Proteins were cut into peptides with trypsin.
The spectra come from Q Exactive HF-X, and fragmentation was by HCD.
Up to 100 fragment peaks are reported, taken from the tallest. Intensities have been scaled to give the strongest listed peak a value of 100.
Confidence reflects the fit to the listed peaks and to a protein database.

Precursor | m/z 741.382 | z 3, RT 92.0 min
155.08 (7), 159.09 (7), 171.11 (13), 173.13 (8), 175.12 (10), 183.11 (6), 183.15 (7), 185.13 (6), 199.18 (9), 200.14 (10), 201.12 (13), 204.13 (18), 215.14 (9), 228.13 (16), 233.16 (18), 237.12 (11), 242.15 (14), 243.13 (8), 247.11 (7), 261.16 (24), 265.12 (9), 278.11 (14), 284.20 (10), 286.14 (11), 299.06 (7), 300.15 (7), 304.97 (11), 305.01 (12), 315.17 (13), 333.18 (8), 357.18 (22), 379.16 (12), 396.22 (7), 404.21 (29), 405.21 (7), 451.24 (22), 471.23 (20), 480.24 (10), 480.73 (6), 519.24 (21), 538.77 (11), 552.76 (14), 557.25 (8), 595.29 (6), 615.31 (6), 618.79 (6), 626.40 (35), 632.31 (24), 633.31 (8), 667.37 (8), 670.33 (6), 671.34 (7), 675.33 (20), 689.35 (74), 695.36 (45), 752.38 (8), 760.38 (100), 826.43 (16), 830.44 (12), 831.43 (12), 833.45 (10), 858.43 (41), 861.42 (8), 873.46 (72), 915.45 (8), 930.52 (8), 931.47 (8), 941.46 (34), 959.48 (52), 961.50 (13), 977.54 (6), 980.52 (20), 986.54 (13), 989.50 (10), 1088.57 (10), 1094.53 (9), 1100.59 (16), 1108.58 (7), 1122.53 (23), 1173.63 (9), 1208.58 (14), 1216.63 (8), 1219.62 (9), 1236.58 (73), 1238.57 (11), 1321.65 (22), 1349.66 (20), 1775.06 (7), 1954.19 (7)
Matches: not identified